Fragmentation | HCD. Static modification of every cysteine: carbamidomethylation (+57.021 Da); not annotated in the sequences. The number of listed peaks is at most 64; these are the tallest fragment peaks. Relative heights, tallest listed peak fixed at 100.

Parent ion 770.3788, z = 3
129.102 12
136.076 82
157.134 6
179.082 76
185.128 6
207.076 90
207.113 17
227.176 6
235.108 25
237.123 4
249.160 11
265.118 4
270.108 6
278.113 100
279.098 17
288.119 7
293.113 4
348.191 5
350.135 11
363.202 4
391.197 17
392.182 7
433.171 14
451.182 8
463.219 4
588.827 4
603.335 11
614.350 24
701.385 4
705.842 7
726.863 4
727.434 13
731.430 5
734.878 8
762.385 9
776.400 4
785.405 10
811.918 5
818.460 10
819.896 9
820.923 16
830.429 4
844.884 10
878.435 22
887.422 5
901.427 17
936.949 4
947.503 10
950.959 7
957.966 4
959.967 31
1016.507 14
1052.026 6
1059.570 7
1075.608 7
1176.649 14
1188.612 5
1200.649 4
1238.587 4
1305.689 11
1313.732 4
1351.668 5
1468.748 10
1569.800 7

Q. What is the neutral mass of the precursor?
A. Taking the proton mass 1.00728 off the m/z and then multiplying by 3 gives 2308.115 Da.

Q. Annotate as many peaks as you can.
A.
imm. Y	136.076
internal AL-CO	157.134
a1+	179.082
internal AL	185.128
b1+	207.076
internal TY-CO	237.123
internal TY	265.118
internal DAT-H2O	270.108
b2+	278.113
internal YD	279.098
internal DAT	288.119
internal YE	293.113
internal ALY	348.191
internal YDA	350.135
a3+	363.202
b3+	391.197
internal LYD	392.182
internal YDAT	451.182
internal ALYD	463.219
y10++	588.827
y5+	603.335
y6+	731.430
y12++	734.878
y13-H2O++	776.400
y13++	785.405
y14-H2O++	811.918
y7+	818.460
y14++	820.923
y15++	878.435
y8+	947.503
y16-H2O++	950.959
y16++	959.967
y17++	1016.507
y18++	1052.026
y9+	1075.608
y10+	1176.649
y11+	1305.689
y12+	1468.748
y13+	1569.800

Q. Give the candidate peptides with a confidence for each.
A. {"[Carbamyl]-YALYDATYETKESKKEDLV": "high"}

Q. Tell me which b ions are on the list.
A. b1, b2 and b3.

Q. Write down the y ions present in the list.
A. y5, y6, y7, y8, y9, y10, y11, y12, y13, y14, y15, y16, y17 and y18.

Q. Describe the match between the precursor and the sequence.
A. The error is +1.5 ppm relative to the theoretical m/z of 770.3776.

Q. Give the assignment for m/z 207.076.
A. Peak m/z 207.076 -> b1+: the first residue (Y), charge 1+.